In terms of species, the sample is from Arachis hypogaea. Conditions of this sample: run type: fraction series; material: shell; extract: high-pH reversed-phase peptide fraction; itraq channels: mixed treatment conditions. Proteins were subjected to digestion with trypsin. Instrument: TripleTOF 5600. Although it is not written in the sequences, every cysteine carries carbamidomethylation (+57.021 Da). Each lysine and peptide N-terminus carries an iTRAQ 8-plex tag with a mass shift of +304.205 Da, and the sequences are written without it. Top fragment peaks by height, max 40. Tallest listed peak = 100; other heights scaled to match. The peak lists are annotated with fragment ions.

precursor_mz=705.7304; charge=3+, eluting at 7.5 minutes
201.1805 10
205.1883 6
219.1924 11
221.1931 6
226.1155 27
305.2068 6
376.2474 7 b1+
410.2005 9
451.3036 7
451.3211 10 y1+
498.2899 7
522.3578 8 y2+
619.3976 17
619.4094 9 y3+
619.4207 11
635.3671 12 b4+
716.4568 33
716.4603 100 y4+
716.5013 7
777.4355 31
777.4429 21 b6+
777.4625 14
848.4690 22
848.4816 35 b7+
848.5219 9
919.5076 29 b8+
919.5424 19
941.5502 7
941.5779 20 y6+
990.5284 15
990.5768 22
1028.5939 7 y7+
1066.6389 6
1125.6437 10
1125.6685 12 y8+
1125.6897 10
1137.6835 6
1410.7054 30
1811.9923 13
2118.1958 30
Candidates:
  ATSAAAAAAPSPQPPAK: confident, 99%
Modified residues: only the fixed ones | Elemental formula: C79[13C]14H155N25[15N]2O28 | Calculated monoisotopic mass: 2114.1945 Da | Share of listed intensity explained: 40% | Backbone bonds with an ion: 12 of 16 | Observed mass: 2114.169 Da | Termini: one end was not made by the enzyme | Order not shown by the fragments: T2-A4, P12-Q13